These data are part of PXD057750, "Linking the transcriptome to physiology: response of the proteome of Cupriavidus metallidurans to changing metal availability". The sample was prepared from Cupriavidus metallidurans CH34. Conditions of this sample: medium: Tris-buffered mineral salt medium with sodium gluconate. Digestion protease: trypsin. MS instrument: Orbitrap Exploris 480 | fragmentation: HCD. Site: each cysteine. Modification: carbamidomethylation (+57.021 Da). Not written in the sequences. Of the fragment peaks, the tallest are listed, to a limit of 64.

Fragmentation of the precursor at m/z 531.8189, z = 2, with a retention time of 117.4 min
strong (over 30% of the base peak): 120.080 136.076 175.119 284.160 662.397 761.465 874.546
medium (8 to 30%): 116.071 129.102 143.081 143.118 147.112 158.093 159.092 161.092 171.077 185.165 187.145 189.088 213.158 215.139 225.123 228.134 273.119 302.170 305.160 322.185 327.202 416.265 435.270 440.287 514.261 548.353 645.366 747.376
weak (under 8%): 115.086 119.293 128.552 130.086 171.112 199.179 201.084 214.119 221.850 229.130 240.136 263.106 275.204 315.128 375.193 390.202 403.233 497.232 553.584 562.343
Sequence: STLVNILFR, 99%
Modifications: none
Formula: C49H83N13O13
Calculated monoisotopic mass: 1061.6233 Da
Precursor error: -0.1 ppm
Backbone bonds with an ion: 7 of 8
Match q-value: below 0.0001
Taxon: Cupriavidus metallidurans
Measured neutral mass: 1061.623 Da
Order not shown by the fragments: S1-T2
What each peak is:
| m/z | ion |
|---|---|
| 120.080 | imm(F) |
| 158.093 | y1-NH3 |
| 161.092 | a2 |
| 171.077 | b2-H2O |
| 175.119 | y1 |
| 185.165 | int(LV-CO) |
| 187.145 | int(TL-CO) |
| 189.088 | b2 |
| 213.158 | int(LV) |
| 214.119 | int(VN) |
| 215.139 | int(TL) |
| 228.134 | int(NI) |
| 284.160 | b3-H2O |
| 302.170 | b3 |
| 305.160 | y2-NH3 |
| 322.185 | y2 |
| 327.202 | int(LVN) |
| 435.270 | y3 |
| 440.287 | int(LVNI) |
| 548.353 | y4 |
| 645.366 | y5-NH3 |
| 662.397 | y5 |
| 761.465 | y6 |
| 874.546 | y7 |